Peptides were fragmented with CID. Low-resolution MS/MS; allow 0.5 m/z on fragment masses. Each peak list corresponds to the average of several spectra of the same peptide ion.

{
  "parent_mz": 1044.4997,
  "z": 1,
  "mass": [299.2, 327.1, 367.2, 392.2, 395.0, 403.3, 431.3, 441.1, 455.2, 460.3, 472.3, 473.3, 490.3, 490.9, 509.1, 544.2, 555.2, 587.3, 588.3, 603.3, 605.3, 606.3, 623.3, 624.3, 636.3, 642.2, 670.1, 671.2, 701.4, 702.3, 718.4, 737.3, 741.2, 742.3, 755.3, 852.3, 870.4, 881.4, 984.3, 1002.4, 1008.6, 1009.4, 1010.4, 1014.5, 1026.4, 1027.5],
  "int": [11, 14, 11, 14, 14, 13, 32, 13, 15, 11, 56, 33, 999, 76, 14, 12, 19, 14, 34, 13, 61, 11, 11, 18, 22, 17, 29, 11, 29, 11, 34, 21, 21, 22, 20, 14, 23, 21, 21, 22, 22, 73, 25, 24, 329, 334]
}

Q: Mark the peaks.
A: 490.3 y4+; 605.3 y5+ +D; 718.4 y6+ +L; 881.4 y7+ +Y; 870.4 b7+; 1026.4 parent-H2O+; 1027.5 parent-NH3+; 606.3 y5+ M+1

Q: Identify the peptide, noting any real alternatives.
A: YYLDSLDR
Estimated confidence: 99%
Could also be: n/a

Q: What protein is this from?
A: Guanine nucleotide-binding protein G(o) subunit alpha (Gnao1, P59215), residues 155 to 162.

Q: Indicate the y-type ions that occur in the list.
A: y4, y5, y6 and y7.

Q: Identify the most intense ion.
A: The ion y4+ accounts for m/z 490.3: the last 4 residues (SLDR), charge 1+.

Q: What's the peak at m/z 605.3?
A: At m/z 605.3 the ion is y5+, which denotes the last 5 residues (DSLDR), charge 1+.